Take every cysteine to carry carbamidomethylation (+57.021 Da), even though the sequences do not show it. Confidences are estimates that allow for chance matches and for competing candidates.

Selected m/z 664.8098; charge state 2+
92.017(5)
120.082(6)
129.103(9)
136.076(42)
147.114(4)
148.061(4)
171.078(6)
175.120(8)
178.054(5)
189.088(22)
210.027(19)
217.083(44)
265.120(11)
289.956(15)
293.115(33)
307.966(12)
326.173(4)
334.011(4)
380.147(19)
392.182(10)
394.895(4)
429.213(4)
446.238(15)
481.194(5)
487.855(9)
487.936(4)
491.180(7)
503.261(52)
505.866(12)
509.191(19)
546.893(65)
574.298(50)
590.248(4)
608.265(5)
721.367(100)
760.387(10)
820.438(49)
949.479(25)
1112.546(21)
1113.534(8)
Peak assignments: 175.12 y1+ | 446.24 y4+ | 503.26 y5+ | 574.30 y6+ | 721.37 y7+ | 820.44 y8+ | 949.48 y9+ | 1112.55 y10+ | 217.08 b2+ | 380.15 b3+ | 509.19 b4+ | 608.27 b5+ | 429.21 y4-NH3+ | 491.18 b4-H2O+ | 590.25 b5-H2O+ | 189.09 a2+ | 481.19 a4+ | 265.12 internal-EY-CO | 293.12 internal-EY | 392.18 internal-YEV | 120.08 Imm-F | 136.08 Imm-Y
Peptide matches:
* SEYEVFAGPSSR (prob. 99%)
Modifications: none; Chemical formula: C58H85N15O21; Cleavages seen: 8 of 11; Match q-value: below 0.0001; Order not fixed by the main ion series: S1-E2, P9-S11

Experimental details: Protease for the digest: trypsin. Instrument of acquisition: Q Exactive.